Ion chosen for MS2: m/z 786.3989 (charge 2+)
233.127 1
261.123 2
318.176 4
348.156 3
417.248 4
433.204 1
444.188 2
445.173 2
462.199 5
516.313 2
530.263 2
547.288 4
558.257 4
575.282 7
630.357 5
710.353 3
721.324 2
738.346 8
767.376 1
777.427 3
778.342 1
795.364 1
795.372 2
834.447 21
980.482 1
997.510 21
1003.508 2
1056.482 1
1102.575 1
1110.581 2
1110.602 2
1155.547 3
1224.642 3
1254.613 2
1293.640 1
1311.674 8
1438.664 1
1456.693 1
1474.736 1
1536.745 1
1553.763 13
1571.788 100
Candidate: PYSNLYGFNVVNGK (99%)
PTMs: none
Monoisotopic mass: 1570.7780 Da
Cleavages seen: 11 of 13
Termini: one end was not made by the enzyme
Fragment annotation: 1571.79 -> precursor | 997.51 -> y9 | 834.45 -> y8 | 738.35 -> b6 | 1311.67 -> y12 | 575.28 -> b5 | 462.20 -> b4 | 630.36 -> y6 | 318.18 -> y3 | 547.29 -> y10-NH3++ | 417.25 -> y4 | 558.26 -> b5-NH3 | 777.43 -> y7 | 1224.64 -> y11 | 710.35 -> a6 | 348.16 -> b3 | 1155.55 -> b10 | 1254.61 -> b11 | 261.12 -> b2 | 444.19 -> b4-H2O | 721.32 -> b6-NH3 | 516.31 -> y5 | 1110.60 -> y10 | 445.17 -> b4-NH3 | 778.34 -> b7-NH3 | 980.48 -> y9-NH3 | 1474.74 -> y13 | 795.36 -> b7 | 767.38 -> a7 | 1056.48 -> b9 | 233.13 -> a2

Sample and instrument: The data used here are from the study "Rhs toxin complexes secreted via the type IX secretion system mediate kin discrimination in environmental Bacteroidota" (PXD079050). Sample species: Chryseobacterium nematophagum. Experimental condition: material: culture supernatant (secreted proteins); genotype: wild type; time: overnight culture; extract: TCA precipitation. Protein cleavage by trypsin. Run on timsTOF HT.